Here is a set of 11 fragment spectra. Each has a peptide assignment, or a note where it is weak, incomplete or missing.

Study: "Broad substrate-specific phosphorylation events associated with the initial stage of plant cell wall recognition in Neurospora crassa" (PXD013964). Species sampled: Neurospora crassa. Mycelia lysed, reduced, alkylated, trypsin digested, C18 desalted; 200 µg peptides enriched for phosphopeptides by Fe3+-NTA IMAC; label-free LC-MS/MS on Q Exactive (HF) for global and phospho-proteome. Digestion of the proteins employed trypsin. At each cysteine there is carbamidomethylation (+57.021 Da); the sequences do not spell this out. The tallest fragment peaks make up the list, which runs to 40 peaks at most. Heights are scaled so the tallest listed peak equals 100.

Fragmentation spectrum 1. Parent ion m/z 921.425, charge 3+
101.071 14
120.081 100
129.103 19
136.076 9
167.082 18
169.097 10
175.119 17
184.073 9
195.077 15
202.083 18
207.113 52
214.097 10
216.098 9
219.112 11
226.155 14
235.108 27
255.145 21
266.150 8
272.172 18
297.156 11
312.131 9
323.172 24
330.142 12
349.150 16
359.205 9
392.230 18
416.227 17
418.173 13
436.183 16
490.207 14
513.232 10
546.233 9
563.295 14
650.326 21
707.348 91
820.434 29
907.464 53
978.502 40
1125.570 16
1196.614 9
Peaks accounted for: 175.119 -> y1 +R, 272.172 -> y2 +P, 359.205 -> y3 +S, 416.227 -> y4 +G, 563.295 -> y5 +F, 255.145 -> y2-NH3, 184.073 -> internal GGS-H2O, 202.083 -> internal GGS, 101.071 -> Q immonium, 120.081 -> F immonium
Peptide call: T[Phospho]PARAAGGSTSVLETVQEVS[Phospho]PFGSPR with an M+1 precursor (35%)
Precursor neutral mass: 2761.253 Da (M+1 peak)

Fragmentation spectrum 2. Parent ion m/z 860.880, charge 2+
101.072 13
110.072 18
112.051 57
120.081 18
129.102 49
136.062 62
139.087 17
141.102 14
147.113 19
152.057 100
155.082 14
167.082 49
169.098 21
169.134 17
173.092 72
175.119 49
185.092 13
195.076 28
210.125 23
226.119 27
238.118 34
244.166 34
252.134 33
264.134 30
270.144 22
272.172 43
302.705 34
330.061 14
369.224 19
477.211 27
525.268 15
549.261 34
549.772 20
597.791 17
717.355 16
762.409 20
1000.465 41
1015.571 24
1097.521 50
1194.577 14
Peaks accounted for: 175.119 -> y1 +R, 717.355 -> y6, 1000.465 -> y9 +PAD, 1097.521 -> y10 +P, 549.261 -> y10++, 1194.577 -> y11 +P, 597.791 -> y11++, 270.144 -> b3-H2O, 525.268 -> b6-H3PO4
Peptide call: SSLAS[Phospho]PPPADENVAER with an M+1 precursor (70%); S[Phospho]SLASPPPADENVAER with an M+1 precursor (10%); SS[Phospho]LASPPPADENVAER with an M+1 precursor (10%)
The peaks do not settle the modification site.
Precursor neutral mass: 1719.745 Da (M+1 peak)

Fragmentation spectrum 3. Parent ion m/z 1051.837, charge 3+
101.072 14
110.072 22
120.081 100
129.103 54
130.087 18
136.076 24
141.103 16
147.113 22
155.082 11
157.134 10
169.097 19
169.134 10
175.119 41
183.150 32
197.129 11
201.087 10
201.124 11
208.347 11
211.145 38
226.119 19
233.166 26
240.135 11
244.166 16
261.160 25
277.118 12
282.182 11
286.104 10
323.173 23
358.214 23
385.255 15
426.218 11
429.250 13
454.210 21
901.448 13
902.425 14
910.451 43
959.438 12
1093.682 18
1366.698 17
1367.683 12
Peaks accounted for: 175.119 -> y1 +R, 385.255 -> y3 +PI, 959.438 -> y17++, 261.160 -> b2 +LF, 1366.698 -> y13-H3PO4, 910.451 -> y17-H3PO4++, 233.166 -> a2, 240.135 -> internal PAA, 323.173 -> internal PPQ, 358.214 -> internal PLF, 429.250 -> internal PLFA, 454.210 -> internal PPQM, 101.072 -> Q immonium, 110.072 -> H immonium, 120.081 -> F immonium
Peptide call: LFESSELPLFAPPQMPAATSNHSFS[Phospho]PIR with an M+2 precursor (45%); LFESSELPLFAPPQMPAATSNHS[Phospho]FSPIR with an M+2 precursor (10%)
The peaks do not settle the modification site.
Precursor neutral mass: 3152.489 Da (M+2 peak)

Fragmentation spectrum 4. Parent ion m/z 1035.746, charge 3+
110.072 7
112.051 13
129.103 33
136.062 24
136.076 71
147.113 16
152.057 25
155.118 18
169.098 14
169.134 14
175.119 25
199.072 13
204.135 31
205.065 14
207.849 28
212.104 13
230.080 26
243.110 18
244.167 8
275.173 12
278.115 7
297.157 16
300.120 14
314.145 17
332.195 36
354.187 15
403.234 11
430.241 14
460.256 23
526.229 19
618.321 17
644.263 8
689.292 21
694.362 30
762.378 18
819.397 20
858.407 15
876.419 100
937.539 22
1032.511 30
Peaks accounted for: 147.113 -> y1 +K, 204.135 -> y2 +G, 275.173 -> y3 +A, 332.195 -> y4 +G, 403.234 -> y5 +A, 460.256 -> y6 +G, 618.321 -> y8 +GT, 762.378 -> y10 +GS, 819.397 -> y11 +G, 876.419 -> y12 +G, 1032.511 -> y14 +GV, 129.103 -> y1-H2O, 858.407 -> y12-H2O, 297.157 -> b3-H3PO4, 526.229 -> b5-H3PO4, 689.292 -> b6-H3PO4, 205.065 -> internal M[Oxidation]G, 230.080 -> internal ND, 278.115 -> internal NY, 136.076 -> Y immonium
Peptide call: S[Phospho]INDNYSYNSSSAYDYM[Oxidation]GVGGGSGTGAGAGK with an M+2 precursor (75%)
Precursor neutral mass: 3104.216 Da (M+2 peak)

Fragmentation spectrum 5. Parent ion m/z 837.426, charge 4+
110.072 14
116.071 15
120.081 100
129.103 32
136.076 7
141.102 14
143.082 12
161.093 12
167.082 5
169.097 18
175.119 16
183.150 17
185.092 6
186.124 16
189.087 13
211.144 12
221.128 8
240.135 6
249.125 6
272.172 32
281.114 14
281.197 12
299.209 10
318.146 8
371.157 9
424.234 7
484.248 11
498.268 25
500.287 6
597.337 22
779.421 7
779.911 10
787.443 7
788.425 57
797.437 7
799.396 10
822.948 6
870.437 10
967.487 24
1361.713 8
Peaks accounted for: 175.119 -> y1 +R, 272.172 -> y2 +P, 498.268 -> y4 +PE, 597.337 -> y5 +V, 799.396 -> y7 +SD, 870.437 -> y8 +A, 967.487 -> y9 +P, 484.248 -> y9++, 1361.713 -> y13, 189.087 -> b2 +ST, 318.146 -> b3-H2O, 161.093 -> a2, 141.102 -> internal PA-CO, 167.082 -> internal PS-H2O, 169.097 -> internal PA, 183.150 -> internal IP-CO, 185.092 -> internal PS, 211.144 -> internal IP, 221.128 -> internal TF-CO, 249.125 -> internal TF, 371.157 -> internal PASD, 120.081 -> F immonium
Peptide call: STFTDDAVVEALKS[Phospho]PTKIPSPLPASDVPEPR with an M+2 precursor (60%); STFTDDAVVEALKSPT[Phospho]KIPSPLPASDVPEPR with an M+2 precursor (10%); STFT[Phospho]DDAVVEALKSPTKIPSPLPASDVPEPR with an M+2 precursor (10%); STFTDDAVVEALKSPTKIPS[Phospho]PLPASDVPEPR with an M+2 precursor (10%)
The peaks do not settle the modification site.
Precursor neutral mass: 3345.675 Da (M+2 peak)

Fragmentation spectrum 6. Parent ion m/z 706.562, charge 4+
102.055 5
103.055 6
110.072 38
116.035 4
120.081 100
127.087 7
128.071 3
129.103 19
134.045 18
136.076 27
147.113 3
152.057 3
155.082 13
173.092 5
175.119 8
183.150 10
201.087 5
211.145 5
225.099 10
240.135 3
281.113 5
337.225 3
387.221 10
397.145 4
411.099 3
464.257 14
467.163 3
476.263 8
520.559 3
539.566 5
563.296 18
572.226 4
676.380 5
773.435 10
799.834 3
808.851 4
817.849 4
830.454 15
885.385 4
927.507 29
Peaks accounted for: 175.119 -> y1 +R, 476.263 -> y4 +GPF, 563.296 -> y5 +S, 676.380 -> y6 +L, 773.435 -> y7 +P, 387.221 -> y7++, 830.454 -> y8 +G, 927.507 -> y9 +P, 464.257 -> y9++, 225.099 -> b2 +HS, 397.145 -> b4 +GD, 817.849 -> b17-H3PO4++, 127.087 -> internal PG-CO, 155.082 -> internal PG, 183.150 -> internal PL-CO, 211.145 -> internal PL, 110.072 -> H immonium, 120.081 -> F immonium, 136.076 -> Y immonium
Peptide call: HSGDSGRPSTSHS[Phospho]TNSGYPGPLSGPFR with an M+1 precursor (20%); HSGDSGRPSTSHSTNS[Phospho]GYPGPLSGPFR with an M+1 precursor (15%); HSGDSGRPSTS[Phospho]HSTNSGYPGPLSGPFR with an M+1 precursor (15%); HSGDSGRPSTSHST[Phospho]NSGYPGPLSGPFR with an M+1 precursor (10%)
The peaks do not settle the modification site.
Precursor neutral mass: 2822.219 Da (M+1 peak)

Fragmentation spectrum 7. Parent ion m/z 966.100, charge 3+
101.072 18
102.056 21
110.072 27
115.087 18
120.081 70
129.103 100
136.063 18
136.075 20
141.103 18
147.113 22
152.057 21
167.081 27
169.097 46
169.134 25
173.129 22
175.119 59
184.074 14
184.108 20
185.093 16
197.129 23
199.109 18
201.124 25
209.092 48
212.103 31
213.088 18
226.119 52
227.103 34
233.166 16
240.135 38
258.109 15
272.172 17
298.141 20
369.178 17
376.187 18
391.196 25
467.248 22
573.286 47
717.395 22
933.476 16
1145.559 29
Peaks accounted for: 175.119 -> y1 +R, 391.196 -> y3 +SE, 717.395 -> y6 +PTK, 933.476 -> y8-H3PO4, 467.248 -> y8-H3PO4++, 1145.559 -> y10-H3PO4, 573.286 -> y10-H3PO4++, 226.119 -> b2-NH3, 102.056 -> E immonium, 120.081 -> F immonium
Peptide call: NKPNLNDDTPVSGANDPDFS[Phospho]PTKSER with an M+1 precursor (55%)
Precursor neutral mass: 2895.278 Da (M+1 peak)

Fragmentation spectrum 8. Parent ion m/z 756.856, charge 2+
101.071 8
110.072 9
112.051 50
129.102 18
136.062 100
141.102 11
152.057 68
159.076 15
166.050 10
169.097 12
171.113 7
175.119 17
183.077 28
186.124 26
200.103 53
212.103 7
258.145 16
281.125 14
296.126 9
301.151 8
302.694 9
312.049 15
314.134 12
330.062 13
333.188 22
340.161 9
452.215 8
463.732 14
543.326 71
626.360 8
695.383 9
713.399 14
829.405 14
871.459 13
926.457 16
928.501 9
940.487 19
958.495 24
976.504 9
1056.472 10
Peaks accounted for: 175.119 -> y1 +R, 333.188 -> y3 +GT, 543.326 -> y5 +PI, 1056.472 -> y10, 200.103 -> b2 +AQ, 301.151 -> b3 +T, 626.360 -> y6-H3PO4, 713.399 -> y7-H3PO4, 871.459 -> y9-H3PO4, 958.495 -> y10-H3PO4, 183.077 -> b2-NH3, 340.161 -> b4-H2O, 258.145 -> internal TGV, 101.071 -> Q immonium
Peptide call: AQTGVSGTST[Phospho]PIGTR (90%); AQTGVSGTS[Phospho]TPIGTR (5%)
The peaks do not settle the modification site.
Modified residues: phosphorylation on T10 | Precursor neutral mass: 1511.697 Da | Peptide ends: one end was not made by the enzyme

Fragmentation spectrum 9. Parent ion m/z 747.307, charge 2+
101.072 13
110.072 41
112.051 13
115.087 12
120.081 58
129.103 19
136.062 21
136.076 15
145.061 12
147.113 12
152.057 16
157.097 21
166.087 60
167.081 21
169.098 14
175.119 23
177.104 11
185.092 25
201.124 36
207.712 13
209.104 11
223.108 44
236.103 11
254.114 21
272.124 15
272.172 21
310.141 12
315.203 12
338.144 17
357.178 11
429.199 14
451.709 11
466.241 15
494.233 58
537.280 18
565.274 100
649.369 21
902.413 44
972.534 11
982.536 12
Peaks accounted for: 166.087 -> y1 +F, 223.108 -> y2 +G, 310.141 -> y3 +S, 357.178 -> b3 +DIQ, 494.233 -> b4 +H, 565.274 -> b5 +A, 902.413 -> b9-H3PO4, 451.709 -> b9-H3PO4++, 201.124 -> a2, 466.241 -> a4, 537.280 -> a5, 145.061 -> internal SG, 157.097 -> internal PS-CO, 167.081 -> internal PS-H2O, 169.098 -> internal AP, 185.092 -> internal PS, 209.104 -> internal HA, 254.114 -> internal PSS-H2O, 272.124 -> internal PSS, 101.072 -> Q immonium, 110.072 -> H immonium, 120.081 -> F immonium
Peptide call: DIQHAPGS[Phospho]NPSSGF (70%); DIQHAPGSNPS[Phospho]SGF (10%)
The peaks do not settle the modification site.
Precursor neutral mass: 1492.599 Da

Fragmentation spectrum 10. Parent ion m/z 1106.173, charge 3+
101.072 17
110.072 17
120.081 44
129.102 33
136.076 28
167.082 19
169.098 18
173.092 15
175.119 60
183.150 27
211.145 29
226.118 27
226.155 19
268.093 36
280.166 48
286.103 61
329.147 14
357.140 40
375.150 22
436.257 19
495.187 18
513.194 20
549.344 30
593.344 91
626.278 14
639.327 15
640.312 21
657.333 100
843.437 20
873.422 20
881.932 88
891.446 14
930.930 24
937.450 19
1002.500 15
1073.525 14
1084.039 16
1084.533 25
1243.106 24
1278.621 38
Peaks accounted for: 175.119 -> y1 +R, 593.344 -> y5, 930.930 -> y17++, 375.150 -> b4, 881.932 -> y17-H3PO4++, 1002.500 -> y19-H3PO4++, 1084.039 -> y20-H3PO4++, 1243.106 -> y23-H3PO4++, 1278.621 -> y24-H3PO4++, 286.103 -> b3-H2O, 357.140 -> b4-H2O, 173.092 -> internal TA, 226.118 -> internal QP, 101.072 -> Q immonium, 120.081 -> F immonium, 136.076 -> Y immonium, 1084.533 -> y20-H3PO4++ isotope
Peptide call: DSTASSIAGNFYLQPGGARESTMS[Phospho]VDSFAIR with an M+1 precursor (40%); DSTASSIAGNFYLQPGGAREST[Phospho]MSVDSFAIR with an M+1 precursor (10%); DSTASSIAGNFYLQPGGARES[Phospho]TMSVDSFAIR with an M+1 precursor (5%)
The peaks do not settle the modification site.
Precursor neutral mass: 3315.497 Da (M+1 peak)

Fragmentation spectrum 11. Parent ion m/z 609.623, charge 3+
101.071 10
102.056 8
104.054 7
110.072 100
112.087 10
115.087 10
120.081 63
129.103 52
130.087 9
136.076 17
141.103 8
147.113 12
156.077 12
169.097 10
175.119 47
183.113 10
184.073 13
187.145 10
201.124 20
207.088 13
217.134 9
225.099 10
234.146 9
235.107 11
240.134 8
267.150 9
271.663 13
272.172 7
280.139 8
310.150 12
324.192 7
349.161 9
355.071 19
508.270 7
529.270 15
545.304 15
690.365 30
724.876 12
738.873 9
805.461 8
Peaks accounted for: 175.119 -> y1 +R, 271.663 -> y5++, 690.365 -> y13++, 280.139 -> b3 +AAH, 724.876 -> y14-H3PO4++, 349.161 -> b4-H3PO4, 529.270 -> b11-H3PO4++, 115.087 -> a2, 101.071 -> Q immonium, 102.056 -> E immonium, 104.054 -> M immonium, 110.072 -> H immonium, 112.087 -> R-NH3 immonium
Peptide call: AAHS[Phospho]PMALQAPEGPGRR with an M+1 precursor (85%)
Modified residues: phosphorylation on S4 | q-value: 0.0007 | Precursor neutral mass: 1825.847 Da (M+1 peak)